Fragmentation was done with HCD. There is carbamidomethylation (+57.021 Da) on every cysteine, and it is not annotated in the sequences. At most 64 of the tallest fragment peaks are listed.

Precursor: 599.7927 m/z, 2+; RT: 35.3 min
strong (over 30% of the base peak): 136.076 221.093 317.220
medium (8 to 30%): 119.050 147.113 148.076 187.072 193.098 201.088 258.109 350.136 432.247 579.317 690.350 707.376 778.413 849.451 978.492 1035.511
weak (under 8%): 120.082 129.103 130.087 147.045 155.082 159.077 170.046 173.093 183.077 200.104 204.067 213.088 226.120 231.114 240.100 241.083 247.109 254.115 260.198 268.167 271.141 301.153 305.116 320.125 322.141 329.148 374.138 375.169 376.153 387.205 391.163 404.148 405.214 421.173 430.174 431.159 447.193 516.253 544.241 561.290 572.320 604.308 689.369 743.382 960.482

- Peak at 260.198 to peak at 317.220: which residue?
  Delta = 57.022; match: glycine (G) (residue mass 57.021).

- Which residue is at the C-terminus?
  Lysine, written K.

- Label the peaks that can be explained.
  136.076 immonium Y | 221.093 b2 | 317.220 y3 | 778.413 y7 | 579.317 y5 | 849.451 y8 | 690.350 y6-17 | 258.109 GEA internal | 193.098 a2 | 350.136 b3 | 1035.511 y10 | 147.113 y1 | 432.247 y4 | 187.072 GE internal | 201.088 EA internal | 707.376 y6 | 978.492 y9 | 320.125 FDG internal | 200.104 AQ internal | 129.103 y1-18 | 130.087 y1-17 | 689.369 y6-18 | 322.141 a3 | 183.077 EA-18 internal | 421.173 b4 | 260.198 y2 | 120.082 immonium F | 271.141 AAQ internal | 329.148 GEAA internal | 960.482 y9-18 | 391.163 QFD internal | 173.093 EA-28 internal | 240.100 GEA-18 internal | 159.077 GE-28 internal

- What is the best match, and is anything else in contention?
  YGEAAQFDGLK
Probability: 99%
Could also be: n/a

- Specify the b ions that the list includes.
  b2, b3 and b4.

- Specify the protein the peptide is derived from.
  Protein-arginine deiminase type-1 (PADI1, Q9ULC6), residues 510 to 520.

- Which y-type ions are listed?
  y1, y2, y3, y4, y5, y6, y7, y8, y9 and y10.

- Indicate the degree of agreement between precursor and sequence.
  theoretical_mz=599.7906; error=+3.5 ppm.